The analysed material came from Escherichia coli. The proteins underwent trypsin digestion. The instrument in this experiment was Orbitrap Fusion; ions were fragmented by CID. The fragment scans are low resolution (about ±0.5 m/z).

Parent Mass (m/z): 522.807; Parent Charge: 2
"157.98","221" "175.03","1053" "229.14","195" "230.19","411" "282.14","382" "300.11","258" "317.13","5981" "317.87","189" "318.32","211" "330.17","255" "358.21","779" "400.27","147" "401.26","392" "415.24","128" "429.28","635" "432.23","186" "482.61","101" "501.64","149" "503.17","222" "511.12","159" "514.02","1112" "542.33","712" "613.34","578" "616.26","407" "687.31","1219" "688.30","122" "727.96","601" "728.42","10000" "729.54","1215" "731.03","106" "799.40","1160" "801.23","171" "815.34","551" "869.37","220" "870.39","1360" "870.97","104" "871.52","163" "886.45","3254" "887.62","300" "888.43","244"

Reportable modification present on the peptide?
Yes, this peptide carries a TMT 6/10/11-plex tag on the N-terminus.

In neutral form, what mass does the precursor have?
It comes to 1043.599 Da, via (m/z − 1.00728) × 2.

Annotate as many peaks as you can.
y1 175.03; y3 317.13; y5 503.17; y6 616.26; y7 687.31; b1 358.21; b2 429.28; b3 542.33; b4 613.34; b5 728.42; b6 799.40; b7 870.39; y1-17 157.98; y3-17 300.11; a1 330.17; a2 401.26; p-18^2 514.02; y7 M+1 688.30; b5 M+1 729.54

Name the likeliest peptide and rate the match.
1. [+229.1629]-QALADAAR (99%)

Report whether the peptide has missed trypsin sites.
No missed sites.

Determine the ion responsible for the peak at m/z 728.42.
m/z 728.42 is identified as b5, representing the first 5 residues (QALAD), charge 1+.

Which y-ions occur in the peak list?
y1, y3, y5, y6 and y7.